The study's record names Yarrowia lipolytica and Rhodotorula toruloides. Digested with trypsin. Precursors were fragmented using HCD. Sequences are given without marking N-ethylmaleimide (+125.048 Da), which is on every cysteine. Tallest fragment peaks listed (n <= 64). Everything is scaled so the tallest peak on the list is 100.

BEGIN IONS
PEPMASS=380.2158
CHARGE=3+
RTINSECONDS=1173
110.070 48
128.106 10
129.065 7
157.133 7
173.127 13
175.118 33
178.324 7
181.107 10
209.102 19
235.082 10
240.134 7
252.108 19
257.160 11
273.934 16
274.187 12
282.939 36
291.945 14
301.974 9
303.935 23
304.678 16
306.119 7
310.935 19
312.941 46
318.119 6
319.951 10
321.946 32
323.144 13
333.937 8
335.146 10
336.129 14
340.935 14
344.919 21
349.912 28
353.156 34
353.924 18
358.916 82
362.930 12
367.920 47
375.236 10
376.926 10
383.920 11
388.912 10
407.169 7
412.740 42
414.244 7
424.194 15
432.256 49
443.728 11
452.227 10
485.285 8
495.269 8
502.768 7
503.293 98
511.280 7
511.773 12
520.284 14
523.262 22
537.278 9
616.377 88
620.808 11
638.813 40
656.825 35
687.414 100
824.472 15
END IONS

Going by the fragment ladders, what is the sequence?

Precursor at m/z 380.2158 and 3+, hence neutral mass 1137.626 Da.

y ladder, read from the C-terminal end, beginning with water plus a proton (19.018):
y1 175.118: +156.100 = R
y2 274.187: +99.069 = V
y3 375.236: +101.049 = T
y4 432.256: +57.020 = G
y5 503.293: +71.037 = A
y6 616.377: +113.084 = L/I
y7 687.414: +71.037 = A
y8 824.472: +137.058 = H
Spacing between the final y ion and MH+: 314.16 = possibly K + W (order not shown)

b series read N-terminus first; origin at a proton (1.007):
b ion 452.227: +451.220 = residues not identified by this step
b ion 523.262: +71.035 = A

The steps fix <314.16>HALAGTVR, where a mass stands for residues that they leave open. L stands for leucine or isoleucine, which have the same mass.

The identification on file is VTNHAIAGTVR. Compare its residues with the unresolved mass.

Gap 314.16 -> VTN (314.159)
The peptide's calculated mass is 1137.625 Da.

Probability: 99%
Fragment assignments:
110.07: imm. H
129.07: AG internal
173.13: a2
175.12: y1
181.11: HA-CO internal
209.10: HA internal
252.11: NH internal
257.16: y2-NH3
274.19: y2
323.14: NHA internal
335.15: TNH-H2O internal
353.16: TNH internal
375.24: y3
412.74: y8(2+)
414.24: y4-H2O
424.19: TNHA internal
432.26: y4
452.23: b4
485.29: y5-H2O
495.27: a5
503.29: y5
511.28: y10-H2O(2+)
511.77: y10-NH3(2+)
520.28: y10(2+)
523.26: b5
616.38: y6
687.41: y7
824.47: y8